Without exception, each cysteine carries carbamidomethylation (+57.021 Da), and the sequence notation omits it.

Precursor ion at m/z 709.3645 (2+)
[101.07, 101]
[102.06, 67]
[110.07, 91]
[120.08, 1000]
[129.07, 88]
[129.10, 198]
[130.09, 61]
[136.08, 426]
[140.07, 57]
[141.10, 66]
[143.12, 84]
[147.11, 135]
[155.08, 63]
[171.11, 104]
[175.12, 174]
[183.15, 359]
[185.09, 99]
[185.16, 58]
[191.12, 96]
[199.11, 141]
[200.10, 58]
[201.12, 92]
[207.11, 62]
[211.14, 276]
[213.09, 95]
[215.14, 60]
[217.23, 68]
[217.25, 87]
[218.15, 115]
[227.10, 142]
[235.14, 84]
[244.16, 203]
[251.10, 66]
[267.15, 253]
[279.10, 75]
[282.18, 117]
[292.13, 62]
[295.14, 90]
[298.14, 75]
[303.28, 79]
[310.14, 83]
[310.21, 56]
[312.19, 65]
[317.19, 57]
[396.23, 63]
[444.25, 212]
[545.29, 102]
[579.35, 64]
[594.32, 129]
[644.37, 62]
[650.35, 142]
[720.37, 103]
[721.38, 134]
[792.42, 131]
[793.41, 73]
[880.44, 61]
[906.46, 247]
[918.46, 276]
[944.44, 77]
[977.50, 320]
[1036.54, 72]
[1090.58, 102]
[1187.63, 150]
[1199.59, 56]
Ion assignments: y1 = 175.12 | y3 = 317.19 | y5 = 650.35 | y6 = 721.38 | y7 = 792.42 | y8 = 906.46 | y9 = 977.50 | y10 = 1090.58 | y11 = 1187.63 | y11++ = 594.32 | b2-H2O = 213.09 | b3-H2O = 310.14 | a1 = 102.06 | PLA internal = 282.18 | TPL internal = 312.19 | PLAN internal = 396.23 | imm(F) = 120.08
Ranked matches:
* ETPLANAAFWAAR [secure, 99%]
Elemental formula: C65H96N18O18 | Species: Homo sapiens | Residues the ladder does not order: E1-T2, F9-W10

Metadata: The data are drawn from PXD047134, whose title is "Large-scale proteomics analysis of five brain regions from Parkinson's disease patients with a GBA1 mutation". Sample: Homo sapiens. The sample: material: brain tissue; clinical group: idiopathic Parkinson's disease. Protease: trypsin. Note that the data were acquired on Q Exactive HF with HCD fragmentation.